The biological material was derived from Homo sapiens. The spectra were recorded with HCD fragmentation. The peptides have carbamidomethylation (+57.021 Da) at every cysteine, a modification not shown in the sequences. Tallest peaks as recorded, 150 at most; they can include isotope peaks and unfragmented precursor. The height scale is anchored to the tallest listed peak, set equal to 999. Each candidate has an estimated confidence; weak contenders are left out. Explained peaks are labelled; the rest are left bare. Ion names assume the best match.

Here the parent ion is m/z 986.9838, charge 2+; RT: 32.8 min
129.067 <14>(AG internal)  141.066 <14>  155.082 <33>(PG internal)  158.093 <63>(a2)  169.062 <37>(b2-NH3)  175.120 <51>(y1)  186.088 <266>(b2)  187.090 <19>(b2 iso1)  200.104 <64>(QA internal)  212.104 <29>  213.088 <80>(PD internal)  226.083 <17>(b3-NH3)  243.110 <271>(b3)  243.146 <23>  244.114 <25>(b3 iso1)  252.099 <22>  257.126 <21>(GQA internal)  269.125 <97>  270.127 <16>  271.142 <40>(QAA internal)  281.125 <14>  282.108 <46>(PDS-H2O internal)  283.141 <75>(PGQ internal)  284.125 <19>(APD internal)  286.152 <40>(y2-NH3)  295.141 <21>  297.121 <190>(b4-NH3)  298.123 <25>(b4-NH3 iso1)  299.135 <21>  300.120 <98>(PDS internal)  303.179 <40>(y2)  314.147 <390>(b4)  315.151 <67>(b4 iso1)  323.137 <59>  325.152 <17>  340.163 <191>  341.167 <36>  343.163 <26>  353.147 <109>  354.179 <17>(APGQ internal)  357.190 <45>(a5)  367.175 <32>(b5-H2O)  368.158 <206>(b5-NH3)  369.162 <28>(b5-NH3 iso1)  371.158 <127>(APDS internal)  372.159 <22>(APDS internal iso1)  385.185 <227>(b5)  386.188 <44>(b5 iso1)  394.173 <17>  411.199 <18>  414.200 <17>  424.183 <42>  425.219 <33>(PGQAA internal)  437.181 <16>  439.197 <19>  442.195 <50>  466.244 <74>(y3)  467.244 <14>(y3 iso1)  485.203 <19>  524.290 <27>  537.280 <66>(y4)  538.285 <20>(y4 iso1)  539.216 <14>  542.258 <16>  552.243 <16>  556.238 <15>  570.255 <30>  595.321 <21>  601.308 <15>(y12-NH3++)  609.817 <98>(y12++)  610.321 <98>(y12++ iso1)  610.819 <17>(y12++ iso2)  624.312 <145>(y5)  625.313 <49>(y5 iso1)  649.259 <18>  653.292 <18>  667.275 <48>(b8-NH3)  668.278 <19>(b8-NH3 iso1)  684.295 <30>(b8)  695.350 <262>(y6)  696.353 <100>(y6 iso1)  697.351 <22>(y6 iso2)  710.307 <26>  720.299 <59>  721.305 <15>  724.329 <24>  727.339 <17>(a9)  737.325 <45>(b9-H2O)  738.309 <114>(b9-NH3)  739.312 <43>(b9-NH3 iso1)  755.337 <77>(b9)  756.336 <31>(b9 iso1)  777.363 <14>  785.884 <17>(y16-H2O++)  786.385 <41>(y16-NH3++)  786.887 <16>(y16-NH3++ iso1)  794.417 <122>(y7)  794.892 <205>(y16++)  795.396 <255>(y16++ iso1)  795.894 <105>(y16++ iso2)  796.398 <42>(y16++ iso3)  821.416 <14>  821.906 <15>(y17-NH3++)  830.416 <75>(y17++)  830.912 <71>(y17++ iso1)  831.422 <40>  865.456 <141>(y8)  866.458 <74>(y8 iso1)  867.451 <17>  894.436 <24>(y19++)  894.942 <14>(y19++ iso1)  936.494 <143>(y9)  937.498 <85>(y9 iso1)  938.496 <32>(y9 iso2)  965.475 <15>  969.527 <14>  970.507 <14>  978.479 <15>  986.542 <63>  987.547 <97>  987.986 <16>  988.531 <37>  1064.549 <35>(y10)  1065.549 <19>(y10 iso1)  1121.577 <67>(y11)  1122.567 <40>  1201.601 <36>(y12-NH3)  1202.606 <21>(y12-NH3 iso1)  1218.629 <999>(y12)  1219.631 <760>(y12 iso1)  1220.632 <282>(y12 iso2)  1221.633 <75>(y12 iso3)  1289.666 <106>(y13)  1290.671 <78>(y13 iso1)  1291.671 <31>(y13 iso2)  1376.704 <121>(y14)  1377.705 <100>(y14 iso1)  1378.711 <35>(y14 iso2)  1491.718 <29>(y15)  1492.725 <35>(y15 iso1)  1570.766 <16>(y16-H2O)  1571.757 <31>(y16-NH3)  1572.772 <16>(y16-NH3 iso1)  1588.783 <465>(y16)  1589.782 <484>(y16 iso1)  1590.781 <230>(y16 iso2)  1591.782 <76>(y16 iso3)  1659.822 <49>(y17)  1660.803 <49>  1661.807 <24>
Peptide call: NAGAAPDSAPGQAAVASAYQR
Match confidence: near certain, 99%
Runners-up: nothing close
PTMs: none
Formula: C82H129N27O30
Theoretical neutral mass: 1971.9399 Da
Share of listed intensity explained: 86%
Bonds covered: 19 of 20
Source protein: Phenylethanolamine N-methyltransferase (PNMT, P11086)
Protein positions: 9-29
Species: Homo sapiens
Order not fixed by the main ion series: N1-A2